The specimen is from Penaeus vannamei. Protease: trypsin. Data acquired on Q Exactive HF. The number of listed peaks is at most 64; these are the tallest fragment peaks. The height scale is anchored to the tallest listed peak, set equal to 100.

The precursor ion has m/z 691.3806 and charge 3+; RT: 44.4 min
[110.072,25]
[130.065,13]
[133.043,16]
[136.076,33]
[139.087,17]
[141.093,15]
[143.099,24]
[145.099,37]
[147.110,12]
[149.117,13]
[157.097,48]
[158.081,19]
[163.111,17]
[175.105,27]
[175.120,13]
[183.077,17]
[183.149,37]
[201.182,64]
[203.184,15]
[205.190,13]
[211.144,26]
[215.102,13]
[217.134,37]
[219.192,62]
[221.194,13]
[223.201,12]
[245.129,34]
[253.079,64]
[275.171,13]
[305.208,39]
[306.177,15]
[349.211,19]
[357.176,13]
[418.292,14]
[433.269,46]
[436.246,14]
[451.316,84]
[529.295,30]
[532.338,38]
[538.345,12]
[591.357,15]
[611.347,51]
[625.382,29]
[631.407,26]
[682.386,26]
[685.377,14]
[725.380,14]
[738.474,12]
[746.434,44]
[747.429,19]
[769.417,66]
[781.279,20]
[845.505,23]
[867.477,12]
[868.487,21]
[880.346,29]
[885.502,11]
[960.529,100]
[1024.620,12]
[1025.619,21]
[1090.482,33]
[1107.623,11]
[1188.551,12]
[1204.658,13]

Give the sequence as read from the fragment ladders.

Precursor m/z 691.3806, charge 3+, neutral mass 2071.120 Da.

y fragments, read from the C-terminus, starting with one water and one proton (19.018):
y1 451.316: +432.298 = K(+304.21)
y2 611.347: +160.031 = C(+57.02)
y3 682.386: +71.039 = A
y4 769.417: +87.031 = S
y5 868.487: +99.070 = V
The last y ion falls 1203.64 short of MH+, which corresponds to unidentified residues

Reading the b ions from the N-terminus, with a proton (1.007) as the start:
b1 433.269: +432.262 = Q with the terminal +304.21
b2 532.338: +99.069 = V
b3 631.407: +99.069 = V
b4 746.434: +115.027 = D
b5 845.505: +99.071 = V
b6 960.529: +115.024 = D
b8 1204.658: +244.129 = tentatively F + P, or L/I + M, order unknown

So far the sequence reads [iTRAQ8plex]-QVVDVD<244.129>VSAC[Carbamidomethyl]K[iTRAQ8plex], with masses in place of the unread parts.

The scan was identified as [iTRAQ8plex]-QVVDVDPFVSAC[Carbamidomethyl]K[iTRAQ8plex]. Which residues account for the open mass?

244.129: PF, 244.121 by calculation
Peptide mass: 2071.123 Da (calculated).

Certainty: 99%
Peak assignments: immonium C(cam) (133.04) | y2++ (306.18) | b1+ (433.27) | y1+ (451.32) | b2+ (532.34) | y2+ (611.35) | b3+ (631.41) | y3+ (682.39) | prec-H2O+++ (685.38) | b4+ (746.43) | y4+ (769.42) | b5+ (845.51) | y5+ (868.49) | b6+ (960.53) | b8+ (1204.66)